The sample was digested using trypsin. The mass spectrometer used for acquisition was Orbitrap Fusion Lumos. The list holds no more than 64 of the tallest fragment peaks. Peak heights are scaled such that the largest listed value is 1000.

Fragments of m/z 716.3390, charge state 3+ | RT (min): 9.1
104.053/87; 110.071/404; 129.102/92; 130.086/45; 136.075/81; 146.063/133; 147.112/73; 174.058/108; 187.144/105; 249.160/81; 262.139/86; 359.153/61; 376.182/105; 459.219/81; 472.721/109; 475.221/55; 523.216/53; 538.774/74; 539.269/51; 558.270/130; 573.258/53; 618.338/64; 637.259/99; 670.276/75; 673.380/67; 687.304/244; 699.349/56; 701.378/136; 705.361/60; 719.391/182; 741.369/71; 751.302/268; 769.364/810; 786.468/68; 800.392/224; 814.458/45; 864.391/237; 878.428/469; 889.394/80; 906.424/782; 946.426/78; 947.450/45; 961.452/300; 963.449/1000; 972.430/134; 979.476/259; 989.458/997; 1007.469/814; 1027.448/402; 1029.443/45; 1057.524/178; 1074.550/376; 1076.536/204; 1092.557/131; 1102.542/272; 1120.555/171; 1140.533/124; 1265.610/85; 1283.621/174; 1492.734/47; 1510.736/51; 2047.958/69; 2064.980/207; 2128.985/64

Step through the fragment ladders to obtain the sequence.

Taking the precursor at m/z 716.3390 with its charge of 3+, we get a neutral mass of 2145.995 Da.

Here is the y series, read from the C-terminus and starting from water plus a proton (19.018):
y1 147.112: +128.094 = K
y2 262.139: +115.027 = D
y3 376.182: +114.043 = N
y4 523.216: +147.034 = M(+15.99)
y5 637.259: +114.043 = N
y6 751.302: +114.043 = N
y7 864.391: +113.089 = L/I
y8 1027.448: +163.057 = Y
y9 1140.533: +113.085 = L/I
End of the y ladder to MH+: 1006.47 = an unread stretch

b ladder, read from the N-terminal end, beginning with a proton (1.007):
b1 174.058: +173.051 = M with the terminal +42.01
b? 558.270: +384.212 = an unread stretch
b? 769.364: +211.094 = a gap (could be N + P, in either order)
b? 906.424: +137.060 = H
b? 1007.469: +101.045 = T
b? 1120.555: +113.086 = L/I
b? 1283.621: +163.066 = Y
b? 1510.736: +227.115 = a gap (could be L/I + N, or Q + V, in either order)

These steps get as far as [+42.0106]-M<gap 384.212><gap 211.094>HTLYLNNM[+15.9949]NDK, leaving the gaps open. Leu and Ile weigh the same, so both are written L.

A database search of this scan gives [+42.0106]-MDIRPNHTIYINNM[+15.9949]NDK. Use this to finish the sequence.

The gap of 384.212 is DIR, calculated 384.212.
The gap of 211.094 is PN, calculated 211.096.
Whole peptide: calculated 2145.994 Da, measured 2145.995.

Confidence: very high, 99%
Annotated peaks: 104.053 -> immonium M; 110.071 -> immonium H; 129.102 -> y1-H2O; 130.086 -> y1-NH3; 136.075 -> immonium Y; 146.063 -> a1; 147.112 -> y1; 174.058 -> b1; 262.139 -> y2; 359.153 -> y3-NH3; 376.182 -> y3; 459.219 -> y4-CH4SO; 523.216 -> y4; 558.270 -> b4; 573.258 -> y5-CH4SO; 637.259 -> y5; 687.304 -> y6-CH4SO; 741.369 -> a6; 751.302 -> y6; 769.364 -> b6; 800.392 -> y7-CH4SO; 864.391 -> y7; 878.428 -> a7; 889.394 -> b7-NH3; 906.424 -> b7; 963.449 -> y8-CH4SO; 979.476 -> a8; 989.458 -> b8-H2O; 1007.469 -> b8; 1027.448 -> y8; 1076.536 -> y9-CH4SO; 1092.557 -> a9; 1102.542 -> b9-H2O; 1120.555 -> b9; 1140.533 -> y9; 1265.610 -> b10-H2O; 1283.621 -> b10; 1492.734 -> b12-H2O; 1510.736 -> b12